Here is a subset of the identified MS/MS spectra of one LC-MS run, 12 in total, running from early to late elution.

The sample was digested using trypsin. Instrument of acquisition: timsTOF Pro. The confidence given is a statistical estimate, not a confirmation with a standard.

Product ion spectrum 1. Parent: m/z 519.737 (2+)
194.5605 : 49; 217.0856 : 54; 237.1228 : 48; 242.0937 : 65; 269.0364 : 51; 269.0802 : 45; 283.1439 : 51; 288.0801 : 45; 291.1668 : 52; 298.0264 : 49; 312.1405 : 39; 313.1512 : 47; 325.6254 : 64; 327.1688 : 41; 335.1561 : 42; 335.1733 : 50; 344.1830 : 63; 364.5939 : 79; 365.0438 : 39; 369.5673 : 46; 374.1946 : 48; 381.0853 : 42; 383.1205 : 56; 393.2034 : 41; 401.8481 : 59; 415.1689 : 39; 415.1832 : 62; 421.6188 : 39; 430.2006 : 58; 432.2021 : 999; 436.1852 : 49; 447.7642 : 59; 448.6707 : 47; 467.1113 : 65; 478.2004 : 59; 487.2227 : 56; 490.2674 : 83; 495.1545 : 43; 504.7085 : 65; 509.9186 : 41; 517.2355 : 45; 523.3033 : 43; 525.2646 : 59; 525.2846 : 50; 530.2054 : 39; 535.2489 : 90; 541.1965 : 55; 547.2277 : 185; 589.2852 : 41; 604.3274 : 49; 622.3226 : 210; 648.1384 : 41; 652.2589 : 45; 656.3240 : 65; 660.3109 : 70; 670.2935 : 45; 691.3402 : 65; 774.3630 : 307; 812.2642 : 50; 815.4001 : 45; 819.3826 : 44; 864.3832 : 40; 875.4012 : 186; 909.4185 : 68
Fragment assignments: a2 237.12, y3 432.20, y4-NH3 530.21, y4 547.23, y5 660.31, y6 774.36, y7 875.40
Ranked matches:
1) YTNLDPC(cam)R, very strong, 99%

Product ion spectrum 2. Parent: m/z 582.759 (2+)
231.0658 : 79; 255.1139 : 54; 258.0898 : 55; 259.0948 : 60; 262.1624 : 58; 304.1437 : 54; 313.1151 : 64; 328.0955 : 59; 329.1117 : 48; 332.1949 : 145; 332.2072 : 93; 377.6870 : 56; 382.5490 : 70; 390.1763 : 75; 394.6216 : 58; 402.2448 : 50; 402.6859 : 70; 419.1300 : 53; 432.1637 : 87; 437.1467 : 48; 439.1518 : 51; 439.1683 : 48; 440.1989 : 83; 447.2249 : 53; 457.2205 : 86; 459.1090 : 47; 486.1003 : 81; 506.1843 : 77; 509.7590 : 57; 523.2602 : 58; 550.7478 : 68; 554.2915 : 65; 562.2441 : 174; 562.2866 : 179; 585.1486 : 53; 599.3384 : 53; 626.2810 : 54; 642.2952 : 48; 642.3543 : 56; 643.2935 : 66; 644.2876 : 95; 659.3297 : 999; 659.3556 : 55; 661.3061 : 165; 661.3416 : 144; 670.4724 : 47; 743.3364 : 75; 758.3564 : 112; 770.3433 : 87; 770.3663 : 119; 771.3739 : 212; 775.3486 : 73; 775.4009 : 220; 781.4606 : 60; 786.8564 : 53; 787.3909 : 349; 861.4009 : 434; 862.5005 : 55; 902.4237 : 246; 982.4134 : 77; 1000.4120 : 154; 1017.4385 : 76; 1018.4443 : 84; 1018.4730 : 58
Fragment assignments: y3 402.24, b4 506.18, y4 562.29, y5-NH3 642.30, y5 659.33, y6-NH3 770.37, y6 787.39, y7 902.42, y8-NH3 1000.41, y8 1017.44, y8+i 1018.44
Ranked matches:
1) FDDQPC(cam)NLR, very strong, 99%

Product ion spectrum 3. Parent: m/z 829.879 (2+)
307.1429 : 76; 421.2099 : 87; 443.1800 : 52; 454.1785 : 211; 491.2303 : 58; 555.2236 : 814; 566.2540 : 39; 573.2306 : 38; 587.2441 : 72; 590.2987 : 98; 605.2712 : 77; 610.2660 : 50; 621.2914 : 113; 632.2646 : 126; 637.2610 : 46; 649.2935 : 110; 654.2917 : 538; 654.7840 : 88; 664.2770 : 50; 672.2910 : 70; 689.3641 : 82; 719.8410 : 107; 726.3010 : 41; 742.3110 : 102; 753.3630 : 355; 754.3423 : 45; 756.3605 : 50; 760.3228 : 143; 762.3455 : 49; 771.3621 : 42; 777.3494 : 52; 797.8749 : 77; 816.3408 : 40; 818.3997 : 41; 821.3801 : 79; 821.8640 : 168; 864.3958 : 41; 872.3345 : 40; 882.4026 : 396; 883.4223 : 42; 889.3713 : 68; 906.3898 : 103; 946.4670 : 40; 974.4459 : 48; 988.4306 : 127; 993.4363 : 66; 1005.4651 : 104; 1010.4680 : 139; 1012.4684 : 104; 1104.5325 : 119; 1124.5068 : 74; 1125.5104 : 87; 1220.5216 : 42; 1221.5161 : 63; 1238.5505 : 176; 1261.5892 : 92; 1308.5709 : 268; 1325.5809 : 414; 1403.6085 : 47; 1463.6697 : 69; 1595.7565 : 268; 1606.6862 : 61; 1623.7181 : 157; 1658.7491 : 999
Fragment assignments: y2 307.14, b4 421.21, y3 454.18, y4-CH4SO 491.23, y4 555.22, y5-CH4SO 590.30, b6-NH3 632.26, y5-NH3 637.26, b6 649.29, y5 654.29, y11-NH3^2 654.78, y6-CH4SO 689.36, y12^2 719.84, y6 753.36, b7-NH3 760.32, b7 777.35, p-CH4SO^2 797.87, y7-H2O 864.40, y7 882.40, b8-NH3 889.37, b8 906.39, y8-CH4SO 946.47, b9-NH3 988.43, y8-NH3 993.44, b9 1005.47, y8 1010.47, b10 1104.53, y9 1124.51, y9+i 1125.51, y10-H2O 1220.52, y10-NH3 1221.52, y10 1238.55, y11-CH4SO 1261.59, y11-NH3 1308.57, y11 1325.58, p 1658.75
Ranked matches:
1) YGISNNQEVVTM(ox)C(cam)K, very strong, 99%

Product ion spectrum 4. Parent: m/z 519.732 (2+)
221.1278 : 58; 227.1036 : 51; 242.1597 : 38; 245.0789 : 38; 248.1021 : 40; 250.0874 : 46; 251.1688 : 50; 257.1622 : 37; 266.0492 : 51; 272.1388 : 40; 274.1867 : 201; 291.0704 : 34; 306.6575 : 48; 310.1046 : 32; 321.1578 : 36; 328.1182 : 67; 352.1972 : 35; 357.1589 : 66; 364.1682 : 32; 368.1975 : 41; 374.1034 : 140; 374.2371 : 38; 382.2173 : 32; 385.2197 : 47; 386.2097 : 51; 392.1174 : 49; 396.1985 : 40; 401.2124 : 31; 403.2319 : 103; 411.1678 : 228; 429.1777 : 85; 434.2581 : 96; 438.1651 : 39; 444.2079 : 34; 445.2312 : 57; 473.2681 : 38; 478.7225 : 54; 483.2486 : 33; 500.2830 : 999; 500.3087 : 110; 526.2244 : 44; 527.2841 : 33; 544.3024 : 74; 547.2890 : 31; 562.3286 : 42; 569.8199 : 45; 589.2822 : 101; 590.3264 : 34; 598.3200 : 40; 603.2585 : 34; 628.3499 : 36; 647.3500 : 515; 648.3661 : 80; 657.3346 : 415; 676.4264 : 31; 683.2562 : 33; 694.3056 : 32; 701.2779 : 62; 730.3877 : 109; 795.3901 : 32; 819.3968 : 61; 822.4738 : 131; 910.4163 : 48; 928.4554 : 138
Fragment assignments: b2 245.08, y2-NH3 257.16, y2 274.19, b3-H2O 374.10, y3-H2O 385.22, y3-NH3 386.21, b3 392.12, y3 403.23, y4-NH3 483.25, y4 500.28, y5 647.35, b6-CH4SO 701.28, y6-CH4SO 730.39
Ranked matches:
1) EDM(ox)FPEVR, very strong, 99%

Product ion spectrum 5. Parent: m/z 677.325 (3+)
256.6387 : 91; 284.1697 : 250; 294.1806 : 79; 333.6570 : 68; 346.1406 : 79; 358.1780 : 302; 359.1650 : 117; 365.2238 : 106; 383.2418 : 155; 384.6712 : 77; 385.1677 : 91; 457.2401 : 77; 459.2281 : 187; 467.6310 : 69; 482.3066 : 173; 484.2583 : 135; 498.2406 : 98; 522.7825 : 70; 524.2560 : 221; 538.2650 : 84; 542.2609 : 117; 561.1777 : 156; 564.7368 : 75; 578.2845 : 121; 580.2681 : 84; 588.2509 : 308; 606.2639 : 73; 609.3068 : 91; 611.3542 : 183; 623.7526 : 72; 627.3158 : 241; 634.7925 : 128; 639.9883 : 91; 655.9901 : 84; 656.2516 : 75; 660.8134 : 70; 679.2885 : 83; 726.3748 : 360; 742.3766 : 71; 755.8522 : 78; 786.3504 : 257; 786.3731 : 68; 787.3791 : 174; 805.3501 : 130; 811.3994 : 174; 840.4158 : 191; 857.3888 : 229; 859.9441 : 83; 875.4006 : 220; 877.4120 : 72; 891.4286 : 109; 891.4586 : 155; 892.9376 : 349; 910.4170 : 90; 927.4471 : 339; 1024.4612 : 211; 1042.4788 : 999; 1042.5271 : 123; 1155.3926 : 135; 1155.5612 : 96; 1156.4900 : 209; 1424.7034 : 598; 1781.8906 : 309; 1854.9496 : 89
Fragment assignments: y2 284.17, b3 346.14, PIM(ox) internal 358.18, y3 383.24, b4 459.23, y4 482.31, b5-CH4SO 542.26, y10^2 578.28, b5-H2O 588.25, b5 606.26, y5 611.35, PIM(ox)PTA internal 627.32, p-CH4SO^3 655.99, y6 726.37, b7-H2O 786.35, y14^2 786.37, b8-CH4SO 811.40, y7 840.42, b8-H2O 857.39, b8 875.40, y16^2 891.43, y8-NH3 910.42, y8 927.45, y9-H2O 1024.46, y9 1042.48, y10 1155.56, y13 1424.70, y16 1781.89
Ranked matches:
1) M(ox)TPIM(ox)PTAIDSNDEVVHK, very strong, 99%

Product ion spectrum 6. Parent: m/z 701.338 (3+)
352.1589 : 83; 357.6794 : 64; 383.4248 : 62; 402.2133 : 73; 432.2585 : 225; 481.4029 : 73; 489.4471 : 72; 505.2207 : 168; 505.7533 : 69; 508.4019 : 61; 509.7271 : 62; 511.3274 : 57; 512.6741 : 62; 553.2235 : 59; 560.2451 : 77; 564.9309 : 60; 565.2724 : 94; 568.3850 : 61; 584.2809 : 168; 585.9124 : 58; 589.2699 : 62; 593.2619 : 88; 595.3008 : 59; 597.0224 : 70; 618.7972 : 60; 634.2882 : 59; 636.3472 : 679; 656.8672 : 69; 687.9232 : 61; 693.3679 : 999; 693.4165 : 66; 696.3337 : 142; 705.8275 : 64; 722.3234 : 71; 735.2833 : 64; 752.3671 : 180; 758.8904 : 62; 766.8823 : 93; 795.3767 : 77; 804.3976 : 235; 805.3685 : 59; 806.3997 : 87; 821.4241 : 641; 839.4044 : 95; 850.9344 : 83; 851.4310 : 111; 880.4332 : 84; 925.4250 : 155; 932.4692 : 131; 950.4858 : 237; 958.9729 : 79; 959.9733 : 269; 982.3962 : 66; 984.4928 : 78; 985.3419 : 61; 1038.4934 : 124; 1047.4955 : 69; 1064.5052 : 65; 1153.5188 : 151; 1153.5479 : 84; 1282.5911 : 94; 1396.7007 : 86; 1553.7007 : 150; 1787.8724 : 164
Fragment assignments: y8-H2O^2 402.21, y4 432.26, b6-NH3 553.22, y6 636.35, y7 693.37, b13-H2O^2 696.33, y14^2 766.88, y8-NH3 804.40, y8 821.42, y16^2 850.93, y16^2+i 851.43, b9 925.43, y9-NH3 932.47, y18^2 958.97, b10 1038.49, y10-NH3 1047.50, y10 1064.51, b11 1153.52, y17 1787.87
Ranked matches:
1) GQESPAHAFLDQQGGFIGSR, very strong, 99%

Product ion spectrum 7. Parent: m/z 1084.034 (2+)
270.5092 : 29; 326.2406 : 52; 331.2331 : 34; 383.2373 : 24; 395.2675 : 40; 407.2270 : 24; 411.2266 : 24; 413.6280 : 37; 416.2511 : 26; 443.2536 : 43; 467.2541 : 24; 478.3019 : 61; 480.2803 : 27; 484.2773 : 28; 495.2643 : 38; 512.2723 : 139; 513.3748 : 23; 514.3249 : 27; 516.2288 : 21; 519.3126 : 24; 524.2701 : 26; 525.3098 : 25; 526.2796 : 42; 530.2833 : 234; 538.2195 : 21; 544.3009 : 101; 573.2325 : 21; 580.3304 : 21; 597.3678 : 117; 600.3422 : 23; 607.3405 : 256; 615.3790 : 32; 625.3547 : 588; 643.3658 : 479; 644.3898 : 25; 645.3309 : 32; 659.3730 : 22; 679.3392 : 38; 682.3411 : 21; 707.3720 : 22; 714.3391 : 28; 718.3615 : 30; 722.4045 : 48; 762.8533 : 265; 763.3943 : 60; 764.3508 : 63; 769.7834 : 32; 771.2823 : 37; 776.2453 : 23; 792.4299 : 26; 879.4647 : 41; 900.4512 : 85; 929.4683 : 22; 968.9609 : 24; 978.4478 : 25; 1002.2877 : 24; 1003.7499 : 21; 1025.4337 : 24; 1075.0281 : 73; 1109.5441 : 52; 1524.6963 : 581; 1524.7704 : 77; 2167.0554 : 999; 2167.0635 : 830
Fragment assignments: y3 331.23, b4 443.25, b5-H2O 512.27, y5 519.31, b5 530.28, b6-H2O 625.35, b6 643.37, y6 679.34, y13^2 714.34, b7-H2O 722.40, y14^2 762.85, y7 792.43, y8 879.46, b8 900.45, y18-H2O^2 968.96, p-H2O^2 1075.03, y10 1109.54, y14 1524.70, p 2167.06
Ranked matches:
1) VLTESIPC(cam)GTTESIC(cam)STAIK, very strong, 99%

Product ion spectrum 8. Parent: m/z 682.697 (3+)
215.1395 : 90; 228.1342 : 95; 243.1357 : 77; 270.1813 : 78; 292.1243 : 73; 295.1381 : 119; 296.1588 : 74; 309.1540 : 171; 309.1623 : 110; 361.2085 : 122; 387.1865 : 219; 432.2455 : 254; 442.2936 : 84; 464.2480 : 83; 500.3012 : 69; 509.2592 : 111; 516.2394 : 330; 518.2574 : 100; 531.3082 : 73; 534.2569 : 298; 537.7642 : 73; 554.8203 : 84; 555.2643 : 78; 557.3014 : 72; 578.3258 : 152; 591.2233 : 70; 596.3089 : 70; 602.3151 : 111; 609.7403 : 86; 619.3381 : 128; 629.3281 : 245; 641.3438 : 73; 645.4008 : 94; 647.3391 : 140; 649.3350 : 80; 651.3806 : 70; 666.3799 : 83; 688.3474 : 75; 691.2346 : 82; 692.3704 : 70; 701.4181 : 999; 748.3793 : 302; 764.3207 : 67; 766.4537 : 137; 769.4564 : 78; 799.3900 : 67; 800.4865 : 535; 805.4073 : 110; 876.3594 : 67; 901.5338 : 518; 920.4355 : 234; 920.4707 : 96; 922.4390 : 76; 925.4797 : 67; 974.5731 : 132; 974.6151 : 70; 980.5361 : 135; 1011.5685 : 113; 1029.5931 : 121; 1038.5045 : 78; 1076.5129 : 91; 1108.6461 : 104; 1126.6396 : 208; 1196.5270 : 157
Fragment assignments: IT internal 215.14, LE internal 243.14, VGL internal 270.18, y3 361.21, ITGD internal 387.19, y4 432.25, b5-H2O 516.24, y5 531.31, b5 534.26, y12-H2O^2 554.82, b6-H2O 629.33, y14-NH3^2 641.34, b6 647.34, y7 701.42, b7 748.38, y8 800.49, b8 805.41, y9 901.53, b9 920.44, y11 1029.59, y12-H2O 1108.65, y12 1126.64
Ranked matches:
1) SFGLEITGDPGATVGLVAVDK, very strong, 99%

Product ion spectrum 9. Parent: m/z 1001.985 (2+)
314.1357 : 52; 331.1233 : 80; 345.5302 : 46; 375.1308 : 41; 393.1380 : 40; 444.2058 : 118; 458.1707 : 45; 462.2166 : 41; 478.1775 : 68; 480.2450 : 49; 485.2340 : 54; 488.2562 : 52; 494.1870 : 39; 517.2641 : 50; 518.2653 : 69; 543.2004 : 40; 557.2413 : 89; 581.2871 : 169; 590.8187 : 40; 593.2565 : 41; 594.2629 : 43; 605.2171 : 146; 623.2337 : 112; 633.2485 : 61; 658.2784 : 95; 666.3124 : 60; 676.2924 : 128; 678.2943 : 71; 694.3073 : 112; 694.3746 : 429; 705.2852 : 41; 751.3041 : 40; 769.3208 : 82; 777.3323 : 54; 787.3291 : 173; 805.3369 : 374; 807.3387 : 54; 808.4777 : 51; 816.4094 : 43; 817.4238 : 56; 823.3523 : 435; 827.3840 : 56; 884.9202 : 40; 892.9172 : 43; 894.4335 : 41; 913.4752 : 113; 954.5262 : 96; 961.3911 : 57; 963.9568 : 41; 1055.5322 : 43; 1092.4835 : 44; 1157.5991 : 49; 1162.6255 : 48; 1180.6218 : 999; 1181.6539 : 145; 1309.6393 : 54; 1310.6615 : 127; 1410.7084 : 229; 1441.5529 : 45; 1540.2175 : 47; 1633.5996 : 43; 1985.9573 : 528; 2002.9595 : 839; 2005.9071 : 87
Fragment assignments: b5-H2O 444.21, b5 462.22, y4 480.25, y5 581.29, y10^2 590.82, b6 593.26, a7 666.31, b7-H2O 676.29, b7 694.31, y6 694.37, b8-H2O 805.34, b8 823.35, y16-H2O^2 892.92, y8 954.53, y10-H2O 1162.63, y10 1180.62, y12 1410.71, p 2002.96
Ranked matches:
1) SISSSMTEPEFILTDFAK, strong, 90%

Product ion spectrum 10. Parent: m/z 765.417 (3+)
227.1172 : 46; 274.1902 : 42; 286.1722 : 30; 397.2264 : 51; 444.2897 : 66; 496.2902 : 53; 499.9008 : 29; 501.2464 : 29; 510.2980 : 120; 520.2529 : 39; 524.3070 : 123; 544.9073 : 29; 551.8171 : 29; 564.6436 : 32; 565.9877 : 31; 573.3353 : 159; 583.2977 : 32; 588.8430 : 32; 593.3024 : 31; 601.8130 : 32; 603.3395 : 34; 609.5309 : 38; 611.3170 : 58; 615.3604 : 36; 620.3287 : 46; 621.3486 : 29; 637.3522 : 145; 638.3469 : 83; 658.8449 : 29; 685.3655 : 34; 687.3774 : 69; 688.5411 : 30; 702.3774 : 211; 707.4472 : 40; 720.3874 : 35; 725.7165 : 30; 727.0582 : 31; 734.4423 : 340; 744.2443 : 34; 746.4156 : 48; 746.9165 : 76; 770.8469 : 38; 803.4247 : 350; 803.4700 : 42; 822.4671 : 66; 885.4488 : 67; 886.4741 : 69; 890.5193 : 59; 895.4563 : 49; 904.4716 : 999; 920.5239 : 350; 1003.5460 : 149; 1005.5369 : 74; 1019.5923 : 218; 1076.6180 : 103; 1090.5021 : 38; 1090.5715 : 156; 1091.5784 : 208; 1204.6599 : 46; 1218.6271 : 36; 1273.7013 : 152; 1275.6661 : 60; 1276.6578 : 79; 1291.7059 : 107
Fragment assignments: y2 274.19, y4 444.29, PLWV internal 496.29, b5 524.31, y5 573.34, y6 702.38, b7 734.44, y7 803.42, y8-H2O 886.47, y8 904.47, b8 920.52, y9 1003.55, b9 1019.59, b10 1076.62, y10 1090.57, y10+i 1091.58, b11 1204.66, y11 1218.63, b12-H2O 1273.70, y12 1275.67, b12 1291.71
Ranked matches:
1) VPVLDPLWVGQSVTTEEGLVR, very strong, 99%

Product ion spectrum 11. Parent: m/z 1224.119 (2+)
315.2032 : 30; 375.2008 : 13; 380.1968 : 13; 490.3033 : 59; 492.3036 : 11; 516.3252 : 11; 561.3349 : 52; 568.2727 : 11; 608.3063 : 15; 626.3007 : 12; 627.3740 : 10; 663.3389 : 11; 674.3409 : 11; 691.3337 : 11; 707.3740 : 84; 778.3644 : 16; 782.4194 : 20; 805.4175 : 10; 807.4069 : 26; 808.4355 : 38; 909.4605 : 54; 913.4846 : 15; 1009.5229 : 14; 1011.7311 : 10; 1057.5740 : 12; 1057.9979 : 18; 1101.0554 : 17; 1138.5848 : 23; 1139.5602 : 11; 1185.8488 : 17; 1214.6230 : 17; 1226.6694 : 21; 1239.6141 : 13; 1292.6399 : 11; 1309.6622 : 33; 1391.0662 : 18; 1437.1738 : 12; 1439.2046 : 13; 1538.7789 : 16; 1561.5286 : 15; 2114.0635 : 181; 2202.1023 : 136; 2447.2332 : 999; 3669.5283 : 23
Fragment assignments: y4 490.30, y5 561.33, b6 707.37, b7 808.44, b8 909.46, y9 1009.52, y20^2 1101.06, y10 1138.58, y12-H2O 1292.64, b12 1309.66, y14 1538.78, y19 2114.06, p 2447.23
Ranked matches:
1) FVSPLYTTDLTAEVEGYAPVFK, strong, 90%

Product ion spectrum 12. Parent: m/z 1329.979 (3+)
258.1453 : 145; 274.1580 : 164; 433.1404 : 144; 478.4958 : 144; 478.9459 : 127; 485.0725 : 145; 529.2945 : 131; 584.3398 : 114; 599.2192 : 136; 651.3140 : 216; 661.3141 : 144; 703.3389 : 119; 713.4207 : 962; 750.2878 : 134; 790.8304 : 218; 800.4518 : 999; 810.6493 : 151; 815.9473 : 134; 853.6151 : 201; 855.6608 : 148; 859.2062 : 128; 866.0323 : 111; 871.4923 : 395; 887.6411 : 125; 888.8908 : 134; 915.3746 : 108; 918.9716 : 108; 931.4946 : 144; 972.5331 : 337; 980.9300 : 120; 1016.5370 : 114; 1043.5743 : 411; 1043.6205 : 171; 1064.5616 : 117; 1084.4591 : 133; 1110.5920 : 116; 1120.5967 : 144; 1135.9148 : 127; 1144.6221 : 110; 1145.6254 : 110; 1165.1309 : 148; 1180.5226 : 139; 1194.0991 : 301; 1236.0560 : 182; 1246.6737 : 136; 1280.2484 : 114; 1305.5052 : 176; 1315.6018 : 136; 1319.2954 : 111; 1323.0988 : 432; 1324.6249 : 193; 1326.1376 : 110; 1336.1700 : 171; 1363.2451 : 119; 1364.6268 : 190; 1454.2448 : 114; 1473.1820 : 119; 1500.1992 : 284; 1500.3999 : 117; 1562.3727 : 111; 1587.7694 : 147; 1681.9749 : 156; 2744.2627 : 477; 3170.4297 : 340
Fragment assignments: y2-NH3 258.15, PGYYGL internal 651.31, y6 713.42, b7 750.29, y7 800.45, y8 871.49, y9 972.53, y10 1043.57, y20^2 1064.56, y11 1144.62, y11+i 1145.63
Ranked matches:
1) GC(cam)SQPGYYGLYANMANLVDWVQGVVTTATASPVLEQK, strong, 90%